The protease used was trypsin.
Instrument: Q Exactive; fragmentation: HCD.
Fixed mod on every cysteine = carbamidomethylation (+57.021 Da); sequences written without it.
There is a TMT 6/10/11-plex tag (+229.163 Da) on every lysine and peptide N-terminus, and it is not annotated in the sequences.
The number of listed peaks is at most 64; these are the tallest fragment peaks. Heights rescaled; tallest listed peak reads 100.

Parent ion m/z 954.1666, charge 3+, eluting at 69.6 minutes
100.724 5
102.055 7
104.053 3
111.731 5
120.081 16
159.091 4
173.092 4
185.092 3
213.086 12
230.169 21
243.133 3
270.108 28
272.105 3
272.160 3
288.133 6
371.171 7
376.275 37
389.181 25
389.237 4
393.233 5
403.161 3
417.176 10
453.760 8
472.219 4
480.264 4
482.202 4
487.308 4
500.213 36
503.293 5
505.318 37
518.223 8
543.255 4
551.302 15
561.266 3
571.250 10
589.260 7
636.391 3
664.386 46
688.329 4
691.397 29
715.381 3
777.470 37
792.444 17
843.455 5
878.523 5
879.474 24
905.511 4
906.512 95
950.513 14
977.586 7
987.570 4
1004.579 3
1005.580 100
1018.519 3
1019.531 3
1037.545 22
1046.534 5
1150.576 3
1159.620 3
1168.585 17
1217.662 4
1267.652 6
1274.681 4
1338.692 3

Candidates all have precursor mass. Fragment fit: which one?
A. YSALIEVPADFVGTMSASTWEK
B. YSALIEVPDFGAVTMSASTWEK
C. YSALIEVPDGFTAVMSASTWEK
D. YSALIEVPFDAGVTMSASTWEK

C fits best.

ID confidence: confident, 99%
Peak identities: 1005.580 [b7] | 906.512 [b6] | 664.386 [b4] | 505.318 [y2] | 777.470 [b5] | 376.275 [y1] | 691.397 [y3] | 270.108 [internal-PDG] | 879.474 [y5] | 1037.545 [y7] | 230.169 [intact tag] | 1168.585 [y8] | 792.444 [y4] | 120.081 [immonium F] | 551.302 [b3] | 950.513 [y6] | 213.086 [internal-PD] | 417.176 [internal-TWE] | 518.223 [internal-PDGFT] | 589.260 [internal-PDGFTA] | 102.055 [immonium E] | 977.586 [a7] | 1267.652 [y9] | 288.133 [internal-TW] | 878.523 [a6] | 393.233 [b1] | 480.264 [b2] | 159.091 [immonium W] | 987.570 [b7-H2O] | 1274.681 [b10] | 1217.662 [b9] | 173.092 [internal-TA] | 487.308 [y2-H2O] | 1019.531 [y7-H2O] | 104.053 [immonium M] | 272.160 [internal-SAL] | 636.391 [a4] | 243.133 [internal-IE] | 185.092 [internal-PD-CO] | 1338.692 [y10] | 1150.576 [y8-H2O]